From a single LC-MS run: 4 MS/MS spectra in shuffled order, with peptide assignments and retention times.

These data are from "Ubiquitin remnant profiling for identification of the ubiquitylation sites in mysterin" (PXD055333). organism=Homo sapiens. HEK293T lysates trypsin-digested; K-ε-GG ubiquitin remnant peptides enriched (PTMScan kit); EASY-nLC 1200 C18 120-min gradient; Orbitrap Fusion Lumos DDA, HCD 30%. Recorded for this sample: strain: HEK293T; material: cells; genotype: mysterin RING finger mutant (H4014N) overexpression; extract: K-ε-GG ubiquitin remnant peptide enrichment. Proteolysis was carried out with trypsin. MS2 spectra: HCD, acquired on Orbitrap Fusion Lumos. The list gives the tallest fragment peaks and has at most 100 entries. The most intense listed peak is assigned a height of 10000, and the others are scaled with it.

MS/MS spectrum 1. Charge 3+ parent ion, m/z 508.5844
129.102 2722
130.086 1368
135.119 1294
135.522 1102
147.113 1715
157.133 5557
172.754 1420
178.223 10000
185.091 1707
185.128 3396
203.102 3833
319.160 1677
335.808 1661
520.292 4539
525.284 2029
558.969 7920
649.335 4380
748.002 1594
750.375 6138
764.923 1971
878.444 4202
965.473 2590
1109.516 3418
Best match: LATEGSSGATEK(+114.04)MK
Assignment confidence: 99%
Ions assigned: 750.38 y5 | 157.13 a2 | 520.29 y3 | 649.34 y4 | 878.44 y7 | 1109.52 y10 | 185.13 b2 | 129.10 y1-H2O | 965.47 y8 | 147.11 y1 | 130.09 y1-NH3
Retention time: 37.8 min

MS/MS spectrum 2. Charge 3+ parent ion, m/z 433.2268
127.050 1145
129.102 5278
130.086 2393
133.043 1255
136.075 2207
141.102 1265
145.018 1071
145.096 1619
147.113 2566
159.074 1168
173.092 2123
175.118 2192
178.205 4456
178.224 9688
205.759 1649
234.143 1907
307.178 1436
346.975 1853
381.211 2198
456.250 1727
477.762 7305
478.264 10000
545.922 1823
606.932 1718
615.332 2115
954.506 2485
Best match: ATGNPK(+114.04)HPFSK
Assignment confidence: 99%
Ions assigned: 478.26 y4 | 477.76 y7^2+ | 129.10 y1-H2O | 147.11 y1 | 954.51 y7 | 130.09 y1-NH3 | 381.21 y3 | 173.09 b2 | 615.33 y5 | 234.14 y2 | 145.10 a2
Retention time: 31.3 min

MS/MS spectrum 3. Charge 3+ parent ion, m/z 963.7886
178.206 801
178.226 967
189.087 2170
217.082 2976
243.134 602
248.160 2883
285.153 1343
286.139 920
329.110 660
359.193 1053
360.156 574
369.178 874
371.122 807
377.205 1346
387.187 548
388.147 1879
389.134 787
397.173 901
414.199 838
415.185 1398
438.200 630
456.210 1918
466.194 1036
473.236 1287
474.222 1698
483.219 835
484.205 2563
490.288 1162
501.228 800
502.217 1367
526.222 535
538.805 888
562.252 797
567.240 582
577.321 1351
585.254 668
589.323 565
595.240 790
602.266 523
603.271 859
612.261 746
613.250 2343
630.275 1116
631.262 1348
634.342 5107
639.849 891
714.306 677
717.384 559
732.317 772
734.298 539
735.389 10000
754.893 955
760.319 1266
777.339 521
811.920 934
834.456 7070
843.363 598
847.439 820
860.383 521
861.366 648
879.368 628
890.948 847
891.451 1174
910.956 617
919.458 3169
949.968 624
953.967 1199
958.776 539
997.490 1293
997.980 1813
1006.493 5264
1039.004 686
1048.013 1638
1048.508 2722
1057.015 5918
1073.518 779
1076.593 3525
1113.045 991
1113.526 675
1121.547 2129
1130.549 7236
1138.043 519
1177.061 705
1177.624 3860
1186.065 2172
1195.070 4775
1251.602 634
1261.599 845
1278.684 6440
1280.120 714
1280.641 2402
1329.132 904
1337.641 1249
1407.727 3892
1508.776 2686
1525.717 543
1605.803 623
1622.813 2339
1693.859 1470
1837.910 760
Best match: SENGLEFTSSGSANTETTK(+114.04)VTGSLETK
Assignment confidence: 99%
Ions assigned: 735.39 y7 | 1130.55 y21^2+ | 834.46 y8 | 1278.68 y11 | 1057.02 y20^2+ | 1006.49 y19^2+ | 634.34 y6 | 1195.07 y22^2+ | 1407.73 y12 | 1076.59 y9 | 919.46 y17^2+ | 217.08 b2 | 248.16 y2 | 1048.51 y20-NH3^2+ | 1508.78 y13 | 484.21 b5-NH3 | 613.25 b6-NH3 | 1622.81 y14 | 1186.07 y22-H2O^2+ | 189.09 a2 | 1121.55 y21-H2O^2+ | 388.15 b4 | 997.98 y19-NH3^2+ | 1048.01 y20-H2O^2+ | 1693.86 y15 | 577.32 y5 | 377.21 y3 | 285.15 int(NGL) | 997.49 y19-H2O^2+ | 473.24 a5 | 760.32 b7-NH3 | 953.97 y18-H2O^2+ | 891.45 y16^2+ isotope | 490.29 y4 | 630.28 b6 | 359.19 y3-H2O | 754.89 y13^2+ | 811.92 y14^2+ | 639.85 y11^2+ | 538.81 y9^2+ | 890.95 y16^2+ | 414.20 int(ENGL) | 483.22 b5-H2O | 847.44 y15^2+ | 371.12 b4-NH3 | 501.23 b5 | 1837.91 y17 | 612.26 b6-H2O | 1280.12 y24^2+ | 861.37 b8-NH3 | 1251.60 y23^2+ | 1605.80 y14-NH3 | 910.96 y17-NH3^2+ | 243.13 int(LE) | 589.32 y10^2+ | 717.38 y7-H2O | 387.19 int(GSLE) | 777.34 b7 | 860.38 b8-H2O
Retention time: 67.5 min

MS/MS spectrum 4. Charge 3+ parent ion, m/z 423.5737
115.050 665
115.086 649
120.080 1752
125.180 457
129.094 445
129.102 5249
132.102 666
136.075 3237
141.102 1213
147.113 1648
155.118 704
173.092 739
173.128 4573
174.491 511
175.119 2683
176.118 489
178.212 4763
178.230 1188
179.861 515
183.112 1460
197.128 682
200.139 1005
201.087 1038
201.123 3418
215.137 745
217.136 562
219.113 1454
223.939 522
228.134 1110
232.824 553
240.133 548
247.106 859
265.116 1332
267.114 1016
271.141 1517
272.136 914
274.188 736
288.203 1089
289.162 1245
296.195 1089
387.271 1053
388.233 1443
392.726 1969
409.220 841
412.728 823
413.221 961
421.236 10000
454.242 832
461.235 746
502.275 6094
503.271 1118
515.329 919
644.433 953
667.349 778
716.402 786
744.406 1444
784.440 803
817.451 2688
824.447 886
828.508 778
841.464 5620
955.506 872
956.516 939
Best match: LSLNPK(+114.04)NVNR
Assignment confidence: 99%
Ions assigned: 421.24 y6^2+ | 502.28 y4 | 841.46 y6 | 173.13 a2 | 201.12 b2 | 175.12 y1 | 183.11 b2-H2O | 744.41 y5 | 388.23 y3 | 289.16 y2 | 228.13 int(LN) | 296.20 b3-H2O | 200.14 int(LN-CO) | 956.52 y7 isotope | 272.14 y2-NH3 | 955.51 y7 | 454.24 int(NPK(+114.04)) | 667.35 int(PK(+114.04)NVN)
Retention time: 45.4 min